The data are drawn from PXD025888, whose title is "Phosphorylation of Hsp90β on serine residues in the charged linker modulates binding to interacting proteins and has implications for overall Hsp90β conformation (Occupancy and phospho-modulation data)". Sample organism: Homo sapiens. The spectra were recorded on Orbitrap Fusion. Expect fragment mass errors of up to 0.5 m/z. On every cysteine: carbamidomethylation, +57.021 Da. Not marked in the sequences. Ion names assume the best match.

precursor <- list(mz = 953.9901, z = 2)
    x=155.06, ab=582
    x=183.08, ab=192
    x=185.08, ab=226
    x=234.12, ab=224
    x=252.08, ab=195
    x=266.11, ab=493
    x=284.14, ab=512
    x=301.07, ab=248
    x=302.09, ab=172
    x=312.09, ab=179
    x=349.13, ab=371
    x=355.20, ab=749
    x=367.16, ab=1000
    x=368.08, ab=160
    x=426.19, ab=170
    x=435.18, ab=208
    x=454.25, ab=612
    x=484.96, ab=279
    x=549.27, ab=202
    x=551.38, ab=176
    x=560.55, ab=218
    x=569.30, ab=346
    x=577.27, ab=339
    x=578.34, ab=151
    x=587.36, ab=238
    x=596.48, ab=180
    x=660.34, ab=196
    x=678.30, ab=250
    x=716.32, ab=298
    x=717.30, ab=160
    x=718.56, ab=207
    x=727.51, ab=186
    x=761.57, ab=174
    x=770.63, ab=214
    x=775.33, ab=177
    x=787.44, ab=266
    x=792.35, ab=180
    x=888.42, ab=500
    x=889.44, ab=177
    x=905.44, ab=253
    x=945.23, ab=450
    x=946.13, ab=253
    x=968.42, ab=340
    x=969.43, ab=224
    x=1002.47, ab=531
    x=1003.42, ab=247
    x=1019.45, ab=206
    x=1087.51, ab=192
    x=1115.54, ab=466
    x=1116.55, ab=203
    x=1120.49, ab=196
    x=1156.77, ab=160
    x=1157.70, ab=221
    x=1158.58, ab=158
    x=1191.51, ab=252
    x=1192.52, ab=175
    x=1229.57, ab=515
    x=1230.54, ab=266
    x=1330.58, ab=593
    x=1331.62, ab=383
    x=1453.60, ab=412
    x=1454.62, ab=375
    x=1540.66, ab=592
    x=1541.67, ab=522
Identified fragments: 155.06: y(1), 284.14: y(2), 355.20: y(3), 454.25: y(4), 569.30: y(5), 716.32: y(6), 787.44: y(7), 888.42: y(8), 1002.47: y(9), 1115.54: y(10), 1229.57: y(11), 1330.58: y(12), 1540.66: y(14), 252.08: b(2), 367.16: b(3), 577.27: b(5), 678.30: b(6), 792.35: b(7), 905.44: b(8), 1019.45: b(9), 1120.49: b(10), 1191.51: b(11), 596.48: b(11)++, 1453.60: b(13), 727.51: b(13)++, 266.11: y(2)-H2O, 234.12: b(2)-H2O, 349.13: b(3)-H2O, 660.34: b(6)-H2O, 775.33: b(7)-NH3, 549.27: a(5), 945.23: p-H2O++, 368.08: b(3) M+1, 578.34: b(5) M+1, 717.30: y(6) M+1, 889.44: y(8) M+1, 1003.42: y(9) M+1, 1116.55: y(10) M+1, 1192.52: b(11) M+1, 1230.54: y(11) M+1, 1331.62: y(12) M+1, 1454.62: b(13) M+1, 1541.67: y(14) M+1
Potential peptides:
1. K(+8)DDPLTNLNTAFDVAEK(+8) | 0.99
Elemental formula: C70[13C]12H131N17[15N]4O30; Theoretical neutral mass: 1905.9655 Da; Cleavages seen: 14 of 16; Protein: Alpha-actinin-1 (ACTN1, P12814); Order not fixed by the main ion series: K1-D2, P4-L5